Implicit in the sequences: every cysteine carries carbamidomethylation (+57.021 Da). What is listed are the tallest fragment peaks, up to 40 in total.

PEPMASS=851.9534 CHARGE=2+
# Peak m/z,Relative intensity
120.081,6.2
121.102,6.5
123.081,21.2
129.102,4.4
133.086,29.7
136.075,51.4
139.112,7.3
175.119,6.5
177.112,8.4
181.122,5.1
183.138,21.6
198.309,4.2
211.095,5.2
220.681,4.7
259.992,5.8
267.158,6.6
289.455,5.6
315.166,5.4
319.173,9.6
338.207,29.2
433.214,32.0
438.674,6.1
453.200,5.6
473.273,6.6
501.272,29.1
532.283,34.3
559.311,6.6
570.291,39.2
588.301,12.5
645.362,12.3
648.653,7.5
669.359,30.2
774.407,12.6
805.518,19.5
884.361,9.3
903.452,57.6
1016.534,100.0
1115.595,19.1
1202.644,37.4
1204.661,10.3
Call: [Gln->pyro-Glu]-QLLYSVLEELVNSGR
Probability correct: 0.99
Modifications: cyclisation to pyroglutamate on the N-terminus
Molecular formula: C76H123N19O25
Precursor error: -0.9 ppm
Explained intensity: 71%
Backbone bonds with an ion: 11 of 14
Protein: E3 UFM1-protein ligase 1 (UFL1, O94874)
Location: 215-229
Precursor neutral mass: 1701.892 Da
Labelled peaks: 136.08 [immonium Y] | 175.12 [y1] | 319.17 [y3] | 338.21 [b3] | 433.21 [y4] | 473.27 [a4] | 501.27 [b4] | 532.28 [y5] | 570.29 [b5-H2O] | 588.30 [b5] | 645.36 [y6] | 669.36 [b6-H2O] | 774.41 [y7] | 903.45 [y8] | 1016.53 [y9] | 1115.60 [y10] | 1202.64 [y11]

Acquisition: Organism of origin: Homo sapiens. Sample details: run type: fraction series; strain: HEK293; material: cells; fraction: 10. Fragmentation was done with HCD.